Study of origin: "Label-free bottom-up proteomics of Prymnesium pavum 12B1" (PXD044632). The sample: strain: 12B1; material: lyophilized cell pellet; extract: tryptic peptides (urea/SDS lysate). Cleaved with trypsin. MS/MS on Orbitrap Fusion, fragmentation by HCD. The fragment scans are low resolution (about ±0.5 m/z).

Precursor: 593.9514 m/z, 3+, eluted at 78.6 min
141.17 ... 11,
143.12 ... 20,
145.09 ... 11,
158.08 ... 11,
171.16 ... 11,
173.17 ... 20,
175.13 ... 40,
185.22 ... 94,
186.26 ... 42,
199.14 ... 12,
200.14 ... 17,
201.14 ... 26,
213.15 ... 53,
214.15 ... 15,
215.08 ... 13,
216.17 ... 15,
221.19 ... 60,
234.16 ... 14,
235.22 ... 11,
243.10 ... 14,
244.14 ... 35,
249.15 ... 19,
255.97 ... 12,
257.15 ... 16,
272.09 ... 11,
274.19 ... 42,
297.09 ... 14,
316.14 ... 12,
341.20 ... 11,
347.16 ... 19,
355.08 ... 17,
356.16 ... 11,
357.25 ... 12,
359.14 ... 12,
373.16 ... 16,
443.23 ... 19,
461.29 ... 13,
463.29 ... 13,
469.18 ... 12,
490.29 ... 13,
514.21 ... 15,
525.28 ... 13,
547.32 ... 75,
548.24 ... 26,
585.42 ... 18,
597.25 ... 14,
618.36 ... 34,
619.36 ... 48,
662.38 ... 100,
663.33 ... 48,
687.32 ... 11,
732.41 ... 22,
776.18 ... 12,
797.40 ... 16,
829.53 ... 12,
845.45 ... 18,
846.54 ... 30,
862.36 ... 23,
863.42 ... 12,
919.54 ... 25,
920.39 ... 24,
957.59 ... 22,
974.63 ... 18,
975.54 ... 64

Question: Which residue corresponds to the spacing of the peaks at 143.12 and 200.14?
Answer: The gap comes to 57.02. The residue that fits is glycine (G), residue mass 57.02.

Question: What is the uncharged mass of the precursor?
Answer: Evaluating 3 × (m/z − 1.00728) gives 1778.832 Da.

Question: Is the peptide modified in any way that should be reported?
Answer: No, there is none to report.

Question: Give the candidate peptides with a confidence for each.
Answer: AAGNEAVTFGSLDGSEVR - near certain

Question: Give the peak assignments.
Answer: b2 = 143.12; y1-NH3 = 158.08; y1 = 175.13; b3 = 200.14; y2-NH3 = 257.15; y2 = 274.19; b5 = 443.23; y4 = 490.29; b6 = 514.21; y5 = 547.32; y5 13C = 548.24; y6 = 662.38; y6 13C = 663.33; y8-NH3 = 845.45; y8 = 862.36; y8 13C = 863.42; y9 = 919.54

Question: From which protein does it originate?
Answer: 6,7-dimethyl-8-ribityllumazine synthase (AB1Y20_005111, A0AB34J4E5), residues 29 to 46.

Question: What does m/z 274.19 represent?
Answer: The peak at m/z 274.19 is y2: the last 2 residues (VR), charge 1+.

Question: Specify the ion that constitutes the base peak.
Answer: The peak at m/z 662.38 is assigned to y6, which represents the last 6 residues (DGSEVR), charge 1+.